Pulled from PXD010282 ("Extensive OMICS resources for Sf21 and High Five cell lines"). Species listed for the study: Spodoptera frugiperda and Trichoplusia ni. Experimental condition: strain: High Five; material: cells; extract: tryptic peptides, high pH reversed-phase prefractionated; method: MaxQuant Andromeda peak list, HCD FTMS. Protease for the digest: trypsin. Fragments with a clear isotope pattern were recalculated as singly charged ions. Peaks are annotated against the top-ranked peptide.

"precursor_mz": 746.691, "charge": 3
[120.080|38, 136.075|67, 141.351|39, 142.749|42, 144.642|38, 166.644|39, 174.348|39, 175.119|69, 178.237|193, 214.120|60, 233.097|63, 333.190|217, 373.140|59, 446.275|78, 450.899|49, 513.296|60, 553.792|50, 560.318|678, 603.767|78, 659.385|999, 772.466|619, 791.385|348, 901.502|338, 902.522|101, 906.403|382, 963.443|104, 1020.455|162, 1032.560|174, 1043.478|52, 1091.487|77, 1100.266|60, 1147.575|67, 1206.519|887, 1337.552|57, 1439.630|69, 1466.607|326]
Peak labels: 175.119 y(1)+ +R, 333.190 y(3)+ +SA, 446.275 y(4)+ +I, 560.318 y(5)+ +N, 659.385 y(6)+ +V, 772.466 y(7)+ +I, 901.502 y(8)+ +E, 1032.560 y(9)+ +M, 1147.575 y(10)+ +D, 513.296 b(4)+, 791.385 b(6)+ +YD, 906.403 b(7)+ +N[Deamidated], 963.443 b(8)+ +G, 1020.455 b(9)+ +G, 1091.487 b(10)+ +A, 1206.519 b(11)+ +D, 603.767 b(11)++, 1337.552 b(12)+ +M, 1466.607 b(13)+ +E, 214.120 internal-VN, 136.075 immonium Y
Peptide call: LRGWYDN[Deamidated]GGADMEIVNISAR
Reliability: 0.99
Modifications: deamidation on N7
Matched intensity: 86%
Bonds covered: 14 of 19
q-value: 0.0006
Measured neutral mass: 2237.051 Da
Order not shown by the fragments: L1-W4, Y5-D6, S18-A19